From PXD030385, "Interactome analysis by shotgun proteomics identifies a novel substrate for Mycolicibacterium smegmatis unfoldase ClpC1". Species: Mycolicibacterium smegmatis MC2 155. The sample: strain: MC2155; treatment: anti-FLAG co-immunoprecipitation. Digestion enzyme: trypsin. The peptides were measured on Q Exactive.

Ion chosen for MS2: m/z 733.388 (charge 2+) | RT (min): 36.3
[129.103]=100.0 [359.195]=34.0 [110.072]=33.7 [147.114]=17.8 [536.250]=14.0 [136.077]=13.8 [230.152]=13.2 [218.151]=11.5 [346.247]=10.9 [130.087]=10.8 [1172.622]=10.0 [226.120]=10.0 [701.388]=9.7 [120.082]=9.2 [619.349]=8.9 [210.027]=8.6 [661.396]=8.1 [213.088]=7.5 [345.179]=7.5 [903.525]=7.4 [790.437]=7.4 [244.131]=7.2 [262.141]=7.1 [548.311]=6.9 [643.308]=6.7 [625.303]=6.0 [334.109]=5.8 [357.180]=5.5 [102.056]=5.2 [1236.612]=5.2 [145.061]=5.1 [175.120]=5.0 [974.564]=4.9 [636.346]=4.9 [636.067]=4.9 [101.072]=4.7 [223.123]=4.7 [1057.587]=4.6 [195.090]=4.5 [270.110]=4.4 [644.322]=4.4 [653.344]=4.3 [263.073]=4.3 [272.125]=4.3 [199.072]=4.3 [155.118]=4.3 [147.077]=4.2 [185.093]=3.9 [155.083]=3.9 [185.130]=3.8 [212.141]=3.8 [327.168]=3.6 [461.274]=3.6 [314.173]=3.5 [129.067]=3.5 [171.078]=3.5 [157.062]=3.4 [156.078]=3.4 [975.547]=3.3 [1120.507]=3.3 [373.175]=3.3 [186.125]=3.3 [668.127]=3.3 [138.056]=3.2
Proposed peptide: TKDM(+15.99)ALELSDKAK
Estimated probability: 99%
Formula: C61H108N16O23S | Intensity explained: 47% | Bonds covered: 11 of 12 | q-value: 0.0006 | From protein: ATP-dependent Clp protease ATP-binding subunit ClpC1 (clpC1, A0R574) | Protein positions: 744-756 | Precursor neutral mass: 1464.761 Da | Order not shown by the fragments: T1-K2
Peaks accounted for: y1-H2O at 129.10, y1 at 147.11, b2 at 230.15, y2 at 218.15, y3 at 346.25, y1-NH3 at 130.09, y11-CH4SO at 1172.62, prec-CH4SO^2+ at 701.39, y6 at 661.40, b3 at 345.18, y8 at 903.53, y7 at 790.44, y5 at 548.31, DM(+15.99)A internal at 334.11, immonium E at 102.06, y11 at 1236.61, y9 at 974.56, b2-H2O at 212.14, b3-H2O at 327.17, y4 at 461.27, ALE internal at 314.17